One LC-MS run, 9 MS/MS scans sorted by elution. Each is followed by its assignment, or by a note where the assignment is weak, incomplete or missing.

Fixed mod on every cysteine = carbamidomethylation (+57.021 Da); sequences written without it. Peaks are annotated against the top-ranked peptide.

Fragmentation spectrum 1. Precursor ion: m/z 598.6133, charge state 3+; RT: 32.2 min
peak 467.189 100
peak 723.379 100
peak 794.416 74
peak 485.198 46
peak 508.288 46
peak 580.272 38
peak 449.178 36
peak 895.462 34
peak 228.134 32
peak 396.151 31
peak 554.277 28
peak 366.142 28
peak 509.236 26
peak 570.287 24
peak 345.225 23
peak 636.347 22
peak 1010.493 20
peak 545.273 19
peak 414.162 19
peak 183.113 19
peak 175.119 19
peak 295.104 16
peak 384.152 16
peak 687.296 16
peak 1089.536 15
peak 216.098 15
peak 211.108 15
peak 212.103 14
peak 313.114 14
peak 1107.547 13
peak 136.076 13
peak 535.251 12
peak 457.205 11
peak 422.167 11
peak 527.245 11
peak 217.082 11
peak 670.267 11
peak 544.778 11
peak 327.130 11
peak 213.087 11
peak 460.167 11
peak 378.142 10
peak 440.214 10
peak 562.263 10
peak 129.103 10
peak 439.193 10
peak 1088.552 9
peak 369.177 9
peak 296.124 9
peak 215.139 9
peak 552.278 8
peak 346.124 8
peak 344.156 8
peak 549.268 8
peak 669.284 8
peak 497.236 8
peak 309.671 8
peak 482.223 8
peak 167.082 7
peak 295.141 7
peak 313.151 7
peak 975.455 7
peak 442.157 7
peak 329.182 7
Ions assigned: y(1) (175.119); y(3) (345.225); y(4) (508.288); y(5) (636.347); y(6) (723.379); y(7) (794.416); y(8) (895.462); y(9) (1010.493); y(10) (1107.547); y(10)++ (554.277); b(2) (228.134); b(3) (329.182); b(6) (687.296); y(9)-NH3++ (497.236); y(10)-H2O (1089.536); y(10)-H2O++ (545.273); b(2)-NH3 (211.108); b(6)-H2O (669.284); b(6)-NH3 (670.267); internal-NP (212.103); internal-PN[+0.9840] (213.087); internal-NT (216.098); internal-TD (217.082); internal-NPN[+0.9840] (327.130); internal-TDE (346.124); internal-NTDE (460.167); imm Y (136.076)
Match: LNTDENPN[+0.9840]TASQYGIR
Estimated probability: 40%

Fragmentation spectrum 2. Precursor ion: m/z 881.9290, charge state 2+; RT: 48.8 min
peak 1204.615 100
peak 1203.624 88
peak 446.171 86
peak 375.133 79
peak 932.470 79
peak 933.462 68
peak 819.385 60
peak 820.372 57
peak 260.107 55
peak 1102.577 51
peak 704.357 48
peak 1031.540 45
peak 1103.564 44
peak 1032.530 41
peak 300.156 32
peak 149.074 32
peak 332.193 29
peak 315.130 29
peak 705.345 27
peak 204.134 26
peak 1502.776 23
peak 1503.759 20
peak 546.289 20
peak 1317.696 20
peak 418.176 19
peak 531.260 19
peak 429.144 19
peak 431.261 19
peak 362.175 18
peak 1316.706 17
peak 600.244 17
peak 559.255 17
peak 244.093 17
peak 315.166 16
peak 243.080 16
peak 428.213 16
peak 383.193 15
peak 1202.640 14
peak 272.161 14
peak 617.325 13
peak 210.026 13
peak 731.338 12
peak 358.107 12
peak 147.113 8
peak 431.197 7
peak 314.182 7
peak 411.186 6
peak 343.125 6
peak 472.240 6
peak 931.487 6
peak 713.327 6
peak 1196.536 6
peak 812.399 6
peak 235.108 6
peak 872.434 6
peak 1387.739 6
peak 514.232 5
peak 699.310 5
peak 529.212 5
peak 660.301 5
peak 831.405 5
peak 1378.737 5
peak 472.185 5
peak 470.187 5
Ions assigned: y(1) (147.113); y(2) (204.134); y(3) (332.193); y(4) (431.261); y(5) (546.289); y(6) (617.325); y(7) (704.357); y(8) (819.385); y(9) (932.470); y(10) (1031.540); y(11) (1102.577); y(12) (1203.624); y(13) (1316.706); y(14) (1387.739); y(15) (1502.776); b(2) (260.107); b(3) (375.133); b(4) (446.171); b(5) (559.255); b(6) (660.301); b(7) (731.338); y(3)-H2O (314.182); y(3)-NH3 (315.166); b(2)-NH3 (243.080); b(3)-NH3 (358.107); b(4)-NH3 (429.144); b(7)-H2O (713.327); b(8)-H2O (812.399); a(4) (418.176); a(5) (531.260); precursor-H2O++ (872.434); internal-QD (244.093); internal-TAV (272.161); internal-DAI (300.156); internal-QDA (315.130); internal-QDAI (428.213)
Match: MQDAITAVIN[+0.9840]SADVQGK isolated at M+1
Estimated probability: 90%
Modified residues: deamidation on N10
Protein match: Allophycocyanin beta chain (apcB, Q01952)

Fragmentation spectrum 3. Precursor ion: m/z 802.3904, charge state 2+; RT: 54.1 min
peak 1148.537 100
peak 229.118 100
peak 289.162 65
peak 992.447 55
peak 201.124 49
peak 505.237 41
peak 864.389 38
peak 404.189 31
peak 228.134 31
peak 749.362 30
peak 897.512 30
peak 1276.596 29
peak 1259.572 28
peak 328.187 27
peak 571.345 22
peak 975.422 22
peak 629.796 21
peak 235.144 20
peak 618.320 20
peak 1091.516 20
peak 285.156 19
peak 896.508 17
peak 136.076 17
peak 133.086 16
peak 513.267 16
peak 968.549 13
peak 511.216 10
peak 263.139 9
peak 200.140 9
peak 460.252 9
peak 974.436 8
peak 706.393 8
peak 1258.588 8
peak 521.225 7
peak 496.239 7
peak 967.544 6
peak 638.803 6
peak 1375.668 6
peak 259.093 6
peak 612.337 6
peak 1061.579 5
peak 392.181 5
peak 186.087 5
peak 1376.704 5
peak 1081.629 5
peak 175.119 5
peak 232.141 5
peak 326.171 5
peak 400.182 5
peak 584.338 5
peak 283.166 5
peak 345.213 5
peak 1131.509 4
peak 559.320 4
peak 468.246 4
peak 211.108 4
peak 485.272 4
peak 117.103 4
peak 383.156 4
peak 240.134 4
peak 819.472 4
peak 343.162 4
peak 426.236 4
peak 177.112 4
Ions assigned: y(1) (175.119); y(2) (232.141); y(3) (289.162); y(4) (404.189); y(5) (505.237); y(6) (618.320); y(7) (749.362); y(8) (864.389); y(9) (992.447); y(10) (1091.516); y(11) (1148.537); y(12) (1276.596); y(12)++ (638.803); y(13) (1375.668); b(2) (229.118); b(3) (328.187); b(5) (513.267); b(6) (612.337); y(9)-H2O (974.436); y(9)-NH3 (975.422); y(11)-NH3 (1131.509); y(12)-H2O (1258.588); y(12)-NH3 (1259.572); y(12)-H2O++ (629.796); b(2)-H2O (211.108); b(5)-NH3 (496.239); a(2) (201.124); a(5) (485.272); a(6) (584.338); internal-QG (186.087); internal-VQ-CO (200.140); internal-VQ (228.134); internal-VQG (285.156); internal-VQD (343.162); internal-GVQD (400.182)
Match: DLVQGVQDMITN[+0.9840]GGR
Estimated probability: 99%
Modified residues: deamidation on N12
Error: -0.6 ppm
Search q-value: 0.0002
Protein match: Ferredoxin--nitrite reductase (nirA, Q55366)

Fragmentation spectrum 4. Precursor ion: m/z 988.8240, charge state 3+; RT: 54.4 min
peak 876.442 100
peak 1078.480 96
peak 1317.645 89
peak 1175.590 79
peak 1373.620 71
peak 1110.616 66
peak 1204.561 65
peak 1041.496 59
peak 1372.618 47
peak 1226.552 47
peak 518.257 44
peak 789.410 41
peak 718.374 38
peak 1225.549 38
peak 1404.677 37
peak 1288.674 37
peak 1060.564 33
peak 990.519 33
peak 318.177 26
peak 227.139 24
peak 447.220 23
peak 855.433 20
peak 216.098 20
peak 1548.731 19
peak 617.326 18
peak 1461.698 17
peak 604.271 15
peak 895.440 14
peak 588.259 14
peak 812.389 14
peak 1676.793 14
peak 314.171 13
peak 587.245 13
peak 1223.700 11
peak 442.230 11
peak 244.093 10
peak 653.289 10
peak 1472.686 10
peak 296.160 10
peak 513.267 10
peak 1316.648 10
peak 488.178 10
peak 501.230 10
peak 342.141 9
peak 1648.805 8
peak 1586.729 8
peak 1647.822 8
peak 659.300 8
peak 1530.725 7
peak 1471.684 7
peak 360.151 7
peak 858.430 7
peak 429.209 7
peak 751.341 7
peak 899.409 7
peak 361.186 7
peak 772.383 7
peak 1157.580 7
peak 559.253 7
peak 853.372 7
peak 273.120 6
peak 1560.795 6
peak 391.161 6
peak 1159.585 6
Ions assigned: y(3) (318.177); y(4) (447.220); y(5) (518.257); y(6) (617.326); y(7) (718.374); y(8) (789.410); y(9) (876.442); y(11) (1060.564); y(12) (1175.590); y(13) (1288.674); y(16) (1560.795); y(17) (1647.822); b(2) (227.139); b(3) (314.171); b(4) (442.230); b(5) (513.267); b(8) (855.433); b(10) (1041.496); b(11) (1204.561); b(12) (1317.645); b(13) (1404.677); b(14) (1461.698); b(15) (1548.731); b(16) (1676.793); b(17)++ (895.440); y(4)-H2O (429.209); y(5)-NH3 (501.230); y(8)-NH3 (772.383); y(9)-H2O (858.430); y(12)-H2O (1157.580); b(3)-H2O (296.160); b(15)-H2O (1530.725); a(16) (1648.805); internal-SQ (216.098); internal-GSQ (273.120); internal-SGSQ (360.151)
Match: [+27.9949]-VVSQADARGEYLSGSQLDALSATVAEGNK
Estimated probability: 30%
Other contenders: VVS[+27.9949]QADARGEYLSGSQLDALSATVAEGNK (25%)
Too few site-determining ions to place the modification firmly.

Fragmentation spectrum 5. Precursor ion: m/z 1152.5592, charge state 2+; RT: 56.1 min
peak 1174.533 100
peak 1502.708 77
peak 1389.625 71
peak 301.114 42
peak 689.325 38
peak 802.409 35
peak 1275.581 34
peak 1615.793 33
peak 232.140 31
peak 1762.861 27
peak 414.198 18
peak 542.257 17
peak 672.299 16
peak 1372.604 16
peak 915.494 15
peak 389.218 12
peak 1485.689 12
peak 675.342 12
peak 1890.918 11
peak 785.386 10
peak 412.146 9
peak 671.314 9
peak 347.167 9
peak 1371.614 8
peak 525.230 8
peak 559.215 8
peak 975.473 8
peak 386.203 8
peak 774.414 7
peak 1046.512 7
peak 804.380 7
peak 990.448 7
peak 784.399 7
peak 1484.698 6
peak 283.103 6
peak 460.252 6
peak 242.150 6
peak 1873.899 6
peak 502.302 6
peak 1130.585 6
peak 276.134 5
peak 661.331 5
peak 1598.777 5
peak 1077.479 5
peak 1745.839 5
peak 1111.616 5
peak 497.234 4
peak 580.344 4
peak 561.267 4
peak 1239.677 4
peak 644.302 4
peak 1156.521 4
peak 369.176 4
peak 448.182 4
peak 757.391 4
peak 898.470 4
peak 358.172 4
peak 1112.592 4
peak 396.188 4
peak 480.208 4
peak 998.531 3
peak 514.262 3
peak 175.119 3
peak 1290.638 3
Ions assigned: y(1) (175.119); y(2) (232.140); y(3) (347.167); y(4) (460.252); y(6) (675.342); y(7) (804.380); y(9) (990.448); y(10) (1077.479); y(11) (1174.533); y(12) (1275.581); y(13) (1389.625); y(14) (1502.708); y(15) (1615.793); y(16) (1762.861); y(17) (1890.918); b(3) (301.114); b(4) (414.198); b(5) (542.257); b(6) (689.325); b(7) (802.409); b(8) (915.494); b(10) (1130.585); y(11)-H2O (1156.521); y(13)-H2O (1371.614); y(13)-NH3 (1372.604); y(14)-H2O (1484.698); y(14)-NH3 (1485.689); y(15)-NH3 (1598.777); y(16)-NH3 (1745.839); y(17)-NH3 (1873.899); b(3)-H2O (283.103); b(4)-H2O (396.188); b(5)-NH3 (525.230); b(6)-H2O (671.314); b(6)-NH3 (672.299); b(7)-H2O (784.399); b(7)-NH3 (785.386); b(8)-NH3 (898.470); a(4) (386.203); a(5) (514.262); a(6) (661.331); a(7) (774.414); internal-QI (242.150); internal-QF (276.134); internal-IQF (389.218); internal-IQFI (502.302)
Match: N[+0.9840]GQIQFIINTPSGEESQLDGR
Estimated probability: 90%
Other contenders: NGQ[+0.9840]IQFIINTPSGEESQLDGR (5%)
Too few site-determining ions to place the modification firmly.
Modified residues: deamidation on N1
Error: +0.4 ppm
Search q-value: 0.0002
Protein match: Carbamoyl phosphate synthase large chain (carB, Q55756)

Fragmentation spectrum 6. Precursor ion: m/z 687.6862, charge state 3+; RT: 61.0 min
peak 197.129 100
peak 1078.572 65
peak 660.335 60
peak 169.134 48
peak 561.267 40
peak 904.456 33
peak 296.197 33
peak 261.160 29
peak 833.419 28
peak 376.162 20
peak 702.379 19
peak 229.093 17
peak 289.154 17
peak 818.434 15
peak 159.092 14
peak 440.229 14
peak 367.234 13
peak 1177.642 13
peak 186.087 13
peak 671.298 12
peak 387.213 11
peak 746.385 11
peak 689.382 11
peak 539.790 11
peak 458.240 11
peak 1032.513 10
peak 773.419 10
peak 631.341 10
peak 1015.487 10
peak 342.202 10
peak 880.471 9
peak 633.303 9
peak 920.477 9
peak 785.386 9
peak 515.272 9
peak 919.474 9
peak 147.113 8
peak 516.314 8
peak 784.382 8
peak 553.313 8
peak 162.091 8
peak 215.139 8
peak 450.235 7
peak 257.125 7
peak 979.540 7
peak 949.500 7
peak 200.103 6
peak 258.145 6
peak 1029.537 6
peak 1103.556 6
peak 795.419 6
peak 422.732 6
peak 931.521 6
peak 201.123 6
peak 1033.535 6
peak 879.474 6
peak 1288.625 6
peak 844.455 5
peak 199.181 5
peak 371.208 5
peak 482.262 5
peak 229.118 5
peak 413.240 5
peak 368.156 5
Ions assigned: y(1) (147.113); y(4) (516.314); y(5) (631.341); y(6) (702.379); y(7) (833.419); y(8) (904.456); y(9) (1032.513); y(10) (1103.556); y(12) (1288.625); b(2) (289.154); b(5) (561.267); b(6) (660.335); b(7) (773.419); b(8) (844.455); b(10) (1029.537); y(2)-NH3 (258.145); y(9)-NH3 (1015.487); a(2) (261.160); internal-ANA (257.125)
Match: [+26.0157]-VYSGQVIANAQAMADQLQK
Estimated probability: 85%
Modified residues: an acetaldehyde adduct on the N-terminus
Error: +0.3 ppm
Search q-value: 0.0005
Protein match: Serine hydroxymethyltransferase (glyA, P77962)

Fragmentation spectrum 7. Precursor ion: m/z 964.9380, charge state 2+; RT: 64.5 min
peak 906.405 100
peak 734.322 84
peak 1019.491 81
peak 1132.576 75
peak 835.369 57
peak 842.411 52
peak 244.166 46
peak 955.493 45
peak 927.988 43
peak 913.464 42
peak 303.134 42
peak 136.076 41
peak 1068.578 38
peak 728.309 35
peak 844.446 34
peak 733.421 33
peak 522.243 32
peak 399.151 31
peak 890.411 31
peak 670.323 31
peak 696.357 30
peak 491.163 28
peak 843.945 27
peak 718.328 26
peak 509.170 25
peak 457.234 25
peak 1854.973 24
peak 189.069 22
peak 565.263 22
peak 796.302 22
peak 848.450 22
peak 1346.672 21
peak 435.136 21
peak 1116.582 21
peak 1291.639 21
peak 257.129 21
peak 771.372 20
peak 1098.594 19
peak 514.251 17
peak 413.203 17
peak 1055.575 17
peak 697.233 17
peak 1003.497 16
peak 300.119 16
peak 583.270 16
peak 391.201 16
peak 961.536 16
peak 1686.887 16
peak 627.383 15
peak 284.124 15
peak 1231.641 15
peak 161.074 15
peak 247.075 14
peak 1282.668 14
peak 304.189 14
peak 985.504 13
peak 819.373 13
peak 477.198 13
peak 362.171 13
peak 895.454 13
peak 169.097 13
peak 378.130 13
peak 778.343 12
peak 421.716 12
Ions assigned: y(2) (244.166); y(3) (391.201); y(4) (522.243); y(6) (734.322); y(7) (835.369); y(8) (906.405); y(9) (1019.491); y(10) (1132.576); y(11) (1231.641); y(12) (1346.672); b(2) (189.069); b(4) (435.136); b(6) (697.233); b(7) (796.302); y(6)-CH4SO (670.323); y(7)-CH4SO (771.372); y(8)-CH4SO (842.411); y(9)-CH4SO (955.493); y(10)-CH4SO (1068.578); y(12)-CH4SO (1282.668); a(2) (161.074); internal-FDV (362.171); internal-DFD (378.130); internal-DFDV (477.198); internal-PDMM[+15.9949] (491.163); internal-MDFD (509.170)
Match: GMMDFDVLIATPDMM[+15.9949]PK isolated at M+1
Estimated probability: 95%
Modified residues: oxidation on M15
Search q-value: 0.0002
Protein match: Large ribosomal subunit protein uL1 (rplA, P36236)

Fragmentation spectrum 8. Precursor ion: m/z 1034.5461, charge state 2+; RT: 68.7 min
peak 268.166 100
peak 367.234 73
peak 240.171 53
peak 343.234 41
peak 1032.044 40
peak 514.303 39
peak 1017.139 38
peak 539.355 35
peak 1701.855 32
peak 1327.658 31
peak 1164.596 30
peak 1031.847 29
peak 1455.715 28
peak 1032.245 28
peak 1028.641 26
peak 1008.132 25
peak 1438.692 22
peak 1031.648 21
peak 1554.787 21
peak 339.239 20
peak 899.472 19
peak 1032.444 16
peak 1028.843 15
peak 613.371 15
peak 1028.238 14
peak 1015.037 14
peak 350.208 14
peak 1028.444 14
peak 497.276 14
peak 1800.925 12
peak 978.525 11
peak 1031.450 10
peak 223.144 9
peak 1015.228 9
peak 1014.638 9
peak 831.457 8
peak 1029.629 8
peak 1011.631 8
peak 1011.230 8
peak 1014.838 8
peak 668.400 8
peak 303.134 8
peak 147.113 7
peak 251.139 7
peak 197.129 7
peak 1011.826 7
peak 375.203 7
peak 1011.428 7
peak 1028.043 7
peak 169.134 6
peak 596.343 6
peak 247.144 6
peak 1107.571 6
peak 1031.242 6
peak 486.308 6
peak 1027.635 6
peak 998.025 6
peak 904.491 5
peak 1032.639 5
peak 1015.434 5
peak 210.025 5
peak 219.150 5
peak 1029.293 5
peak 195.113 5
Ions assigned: y(1) (147.113); y(3) (343.234); y(5) (539.355); y(6) (668.400); y(7) (831.457); y(8) (978.525); y(9) (1107.571); y(10) (1164.596); y(11) (1327.658); y(12) (1455.715); y(13) (1554.787); y(14) (1701.855); y(15) (1800.925); b(2) (268.166); b(3) (367.234); b(4) (514.303); b(5) (613.371); b(7) (904.491); y(12)-NH3 (1438.692); b(2)-NH3 (251.139); b(3)-NH3 (350.208); b(4)-NH3 (497.276); b(5)-NH3 (596.343); a(2) (240.171); a(3) (339.239); a(4) (486.308); internal-PV-CO (169.134); internal-PV (197.129); internal-VF-CO (219.150); internal-VF (247.144); internal-FVQ (375.203)
Match: [+26.0157]-QLVFVQYGEFYEPVPVK
Estimated probability: 80%

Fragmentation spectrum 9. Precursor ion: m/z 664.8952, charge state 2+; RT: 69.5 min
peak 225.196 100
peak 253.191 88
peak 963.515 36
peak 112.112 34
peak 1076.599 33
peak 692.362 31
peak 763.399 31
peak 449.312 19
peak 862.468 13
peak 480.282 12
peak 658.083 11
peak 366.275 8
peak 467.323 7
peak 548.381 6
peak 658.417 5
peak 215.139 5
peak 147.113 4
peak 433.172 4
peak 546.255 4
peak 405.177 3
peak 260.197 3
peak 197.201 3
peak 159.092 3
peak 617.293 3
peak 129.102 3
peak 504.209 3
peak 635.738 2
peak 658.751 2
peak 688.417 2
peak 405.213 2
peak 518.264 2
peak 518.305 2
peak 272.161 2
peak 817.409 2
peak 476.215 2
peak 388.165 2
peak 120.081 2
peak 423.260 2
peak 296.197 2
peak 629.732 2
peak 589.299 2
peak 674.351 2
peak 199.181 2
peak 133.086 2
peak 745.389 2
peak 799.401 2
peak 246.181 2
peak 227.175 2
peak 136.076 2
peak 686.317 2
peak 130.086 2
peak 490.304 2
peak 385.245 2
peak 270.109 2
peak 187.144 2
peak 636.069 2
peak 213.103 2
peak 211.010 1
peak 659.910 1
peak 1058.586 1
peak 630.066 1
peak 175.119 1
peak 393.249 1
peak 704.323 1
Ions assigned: y(1) (147.113); y(2) (260.197); y(3) (423.260); y(4) (480.282); y(6) (692.362); y(7) (763.399); y(8) (862.468); y(9) (963.515); y(10) (1076.599); b(2) (253.191); b(3) (366.275); b(4) (467.323); y(1)-H2O (129.102); y(1)-NH3 (130.086); y(6)-H2O (674.351); y(7)-H2O (745.389); y(10)-H2O (1058.586); b(4)-H2O (449.312); b(5)-H2O (548.381); a(1) (112.112); a(2) (225.196); internal-IT-CO (187.144); internal-LI-CO (199.181); internal-IT (215.139); internal-LI (227.175); internal-PDG (270.109); internal-TVA (272.161); internal-ITVA (385.245); internal-PDGY (433.172); internal-PDGYL (546.255); imm Y (136.076)
Match: [+26.0157]-LLITVAPDGYLK
Estimated probability: 85%
Modified residues: an acetaldehyde adduct on the N-terminus
Error: +0.5 ppm
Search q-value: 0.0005
Protein match: Slr1619 protein (slr1619, P72897)

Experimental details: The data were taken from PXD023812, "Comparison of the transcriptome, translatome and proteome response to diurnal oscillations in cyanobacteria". Derived from Synechocystis sp. PCC 6803 substr. GT-I. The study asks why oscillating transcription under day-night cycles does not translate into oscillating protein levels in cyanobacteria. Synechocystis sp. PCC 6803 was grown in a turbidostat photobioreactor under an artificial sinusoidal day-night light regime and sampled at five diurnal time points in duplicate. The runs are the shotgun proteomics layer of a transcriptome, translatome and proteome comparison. Bead-beating lysis in 8 M urea/TEAB, DTT/CAA reduction-alkylation, Lys-C then trypsin digestion, C18 Sep-Pak cleanup; nanoLC on 50 cm C18 column, 90 min gradient, Q Exactive HF data-dependent Top 8 acquisition. Experimental condition: strain: PCC 6803 substrain GT-I; material: cells; medium: BG-11; setting: turbidostat photobioreactor, artificial day-night light regime, 7% CO2. Digestion: trypsin. Precursors were fragmented using HCD; instrument: Q Exactive HF.